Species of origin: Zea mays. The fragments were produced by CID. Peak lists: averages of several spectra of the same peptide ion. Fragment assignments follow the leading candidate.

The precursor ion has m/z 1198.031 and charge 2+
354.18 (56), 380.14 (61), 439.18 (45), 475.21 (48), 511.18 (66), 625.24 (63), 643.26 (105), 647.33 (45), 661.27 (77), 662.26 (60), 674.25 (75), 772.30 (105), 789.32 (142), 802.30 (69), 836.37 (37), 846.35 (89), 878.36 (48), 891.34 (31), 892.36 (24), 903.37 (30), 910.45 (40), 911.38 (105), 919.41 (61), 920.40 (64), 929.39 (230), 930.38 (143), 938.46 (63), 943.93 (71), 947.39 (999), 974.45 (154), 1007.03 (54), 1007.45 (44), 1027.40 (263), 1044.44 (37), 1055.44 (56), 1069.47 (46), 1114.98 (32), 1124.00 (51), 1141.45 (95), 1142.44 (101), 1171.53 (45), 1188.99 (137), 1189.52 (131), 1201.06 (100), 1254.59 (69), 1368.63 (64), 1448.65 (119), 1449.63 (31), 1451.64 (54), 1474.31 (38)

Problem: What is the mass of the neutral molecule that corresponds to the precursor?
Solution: Taking the proton mass 1.00728 off the m/z and then multiplying by 2 gives 2394.047 Da.

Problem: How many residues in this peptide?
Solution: 22 residues long.

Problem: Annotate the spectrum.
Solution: 380.14 is y3, 475.21 is b5, 511.18 is y4, 643.26 is b7-H2O, 647.33 is internal PPLNPQ, 661.27 is b7, 662.26 is b7 isotope, 674.25 is y5, 772.30 is b8-NH3, 789.32 is b8, 802.30 is y6, 846.35 is b9, 929.39 is b10-H2O, 930.38 is y7, 947.39 is b10, 1027.40 is y8, 1044.44 is b11, 1141.45 is y9, 1142.44 is y9 isotope, 1188.99 is precursor-H2O²⁺, 1189.52 is precursor-NH3²⁺, 1254.59 is b13, 1368.63 is b14, 1448.65 is y12, 1449.63 is y12 isotope

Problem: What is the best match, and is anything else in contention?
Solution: SAQSTGEQGTPPLNPQQYMETM
Reliability: 0.99

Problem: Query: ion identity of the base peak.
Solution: Ion b10 is the peak at m/z 947.39: the first 10 residues (SAQSTGEQGT), charge 1+.

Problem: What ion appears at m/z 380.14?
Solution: What appears at m/z 380.14 is y3, namely the last 3 residues (ETM), charge 1+.

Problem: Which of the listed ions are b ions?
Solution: b5, b7, b8, b9, b10, b11, b13 and b14.

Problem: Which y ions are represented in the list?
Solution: y3, y4, y5, y6, y7, y8, y9 and y12.